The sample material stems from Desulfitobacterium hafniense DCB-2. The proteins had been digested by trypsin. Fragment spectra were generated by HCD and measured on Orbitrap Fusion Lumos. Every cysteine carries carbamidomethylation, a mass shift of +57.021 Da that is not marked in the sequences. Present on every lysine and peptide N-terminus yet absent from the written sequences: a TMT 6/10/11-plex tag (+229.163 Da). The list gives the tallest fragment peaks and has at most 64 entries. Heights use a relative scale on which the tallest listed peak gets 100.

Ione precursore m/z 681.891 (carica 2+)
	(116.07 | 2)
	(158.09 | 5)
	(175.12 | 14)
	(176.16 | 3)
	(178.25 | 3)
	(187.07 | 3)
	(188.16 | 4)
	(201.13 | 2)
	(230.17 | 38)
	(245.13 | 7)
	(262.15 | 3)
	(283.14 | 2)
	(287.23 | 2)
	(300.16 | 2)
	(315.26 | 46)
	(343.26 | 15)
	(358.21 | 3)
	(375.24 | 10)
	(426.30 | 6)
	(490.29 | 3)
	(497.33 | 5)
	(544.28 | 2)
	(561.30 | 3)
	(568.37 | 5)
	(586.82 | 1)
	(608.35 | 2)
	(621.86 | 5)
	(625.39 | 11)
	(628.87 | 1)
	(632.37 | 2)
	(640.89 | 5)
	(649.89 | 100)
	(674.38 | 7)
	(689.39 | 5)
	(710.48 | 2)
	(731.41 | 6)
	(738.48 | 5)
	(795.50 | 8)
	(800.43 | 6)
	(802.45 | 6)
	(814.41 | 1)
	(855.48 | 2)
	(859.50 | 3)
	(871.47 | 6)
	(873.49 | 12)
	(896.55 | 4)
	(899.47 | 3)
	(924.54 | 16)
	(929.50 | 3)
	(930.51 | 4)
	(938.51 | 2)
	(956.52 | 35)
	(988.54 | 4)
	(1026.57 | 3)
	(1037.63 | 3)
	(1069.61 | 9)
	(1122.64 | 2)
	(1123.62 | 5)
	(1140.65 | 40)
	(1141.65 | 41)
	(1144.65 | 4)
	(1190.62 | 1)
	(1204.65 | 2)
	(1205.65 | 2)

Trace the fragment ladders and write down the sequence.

From precursor m/z 681.891 and charge 2+, the neutral mass comes to 1361.767 Da.

The y-ion series, read from the C-terminus, with a start of 19.018 (water plus a proton):
y1 175.12: +156.10 = R
y2 262.15: +87.03 = S
y3 375.24: +113.09 = L/I
y ion 561.30: +186.06 = a mass that would fit W, or A + D, or E + G
y ion 731.41: +170.11 = a mass that would fit A + V, or G + L/I
y ion 802.45: +71.04 = A
y ion 873.49: +71.04 = A
Delta (MH+ - last y): 489.28 = a mass that would fit L/I + M(+15.99), or P + Y, after taking off the terminal +229.16

Reading the b ions from the N-terminus, with a proton (1.007) as the start:
b1 343.26: +342.25 = L/I with the terminal +229.16
b2 490.29: +147.03 = M(+15.99)
b4 632.37: +142.08 = maybe A + A
b5 689.39: +57.02 = G
b7 859.50: +170.11 = a mass that would fit A + V, or G + L/I
b8 988.54: +129.04 = E
Final b -> MH+ less water: 356.22 = a stretch that the mass alone does not identify

b 689.39 plus y 561.30 differs from the neutral mass plus two protons by 113.09 = L/I
b 859.50 plus y 561.30 differs from the neutral mass plus two protons by 57.02 = G

Sequence matched: IM[+15.9949]AAGLGELSR (theoretical mass 1361.754 Da). The steps do not tell L from I, so the letters chosen there are not shown by the ladders.

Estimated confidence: secure, 99%
Peaks accounted for: parent-CH4SO++ 649.89, a1 315.26, tag ion 230.17, y10-CH4SO 956.52, b8-CH4SO 924.54, b1 343.26, y1 175.12, y9 873.49, b5-CH4SO 625.39, y3 375.24, b7-CH4SO 795.50, y2-NH3 245.13, y7 731.41, y8 802.45, b2-CH4SO 426.30, b6-CH4SO 738.48, b5 689.39, b4-CH4SO 568.37, b3-CH4SO 497.33, y1-NH3 158.09, b8 988.54, b9-CH4SO 1037.63, y3-NH3 358.21, y5 561.30, y2 262.15, b7 859.50, b2 490.29, y9-H2O 855.48, b4 632.37, int. LGE 300.16, y5-NH3 544.28